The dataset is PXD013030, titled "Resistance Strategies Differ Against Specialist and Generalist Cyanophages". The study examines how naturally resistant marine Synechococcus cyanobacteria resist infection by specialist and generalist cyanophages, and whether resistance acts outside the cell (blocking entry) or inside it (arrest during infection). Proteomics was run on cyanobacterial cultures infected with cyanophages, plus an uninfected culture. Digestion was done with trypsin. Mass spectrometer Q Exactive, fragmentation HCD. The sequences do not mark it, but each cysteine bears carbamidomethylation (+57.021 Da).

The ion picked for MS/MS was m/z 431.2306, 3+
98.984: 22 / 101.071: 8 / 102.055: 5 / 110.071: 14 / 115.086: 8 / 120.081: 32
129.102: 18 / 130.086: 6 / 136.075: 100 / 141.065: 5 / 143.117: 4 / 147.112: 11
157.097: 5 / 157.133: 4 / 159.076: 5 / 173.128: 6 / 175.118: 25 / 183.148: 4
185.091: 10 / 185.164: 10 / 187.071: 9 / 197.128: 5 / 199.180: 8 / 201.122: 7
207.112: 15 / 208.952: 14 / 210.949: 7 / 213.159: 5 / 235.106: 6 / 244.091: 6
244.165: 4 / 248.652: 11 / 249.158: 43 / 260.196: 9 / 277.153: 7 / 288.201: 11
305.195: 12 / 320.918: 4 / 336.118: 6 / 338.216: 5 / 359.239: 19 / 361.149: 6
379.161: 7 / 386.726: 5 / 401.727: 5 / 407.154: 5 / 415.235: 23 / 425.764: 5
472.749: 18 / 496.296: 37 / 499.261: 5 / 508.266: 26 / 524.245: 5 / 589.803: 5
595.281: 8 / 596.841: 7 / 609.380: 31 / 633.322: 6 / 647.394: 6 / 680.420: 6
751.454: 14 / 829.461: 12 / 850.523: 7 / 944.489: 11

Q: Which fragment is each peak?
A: y_1 +R = 175.118, y_2 +L = 288.201, y_3 +A = 359.239, y_4 +H = 496.296, y_4²⁺ = 248.652, y_5 +L = 609.380, y_5²⁺ = 305.195, y_6²⁺ +Y = 386.726, y_7 +G = 829.461, y_7²⁺ = 415.235, y_8 +D = 944.489, y_8²⁺ = 472.749, y_9²⁺ +A = 508.266, y_10²⁺ +Y = 589.803, b_2 +LY = 277.153, y_9-H2O²⁺ = 499.261, a_2 = 249.158, internal-AD-CO = 159.076, internal-AD = 187.071, internal-YA-CO = 207.112, internal-YA = 235.106, internal-ADG = 244.091, internal-DGY = 336.118, internal-YADG = 407.154, imm H = 110.071, imm Y = 136.075

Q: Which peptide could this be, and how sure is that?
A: LYADGYLHALR (confidence 0.99)

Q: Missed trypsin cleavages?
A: The peptide contains none.

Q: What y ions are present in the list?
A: y1, y2, y3, y4, y5, y6, y7, y8, y9 and y10.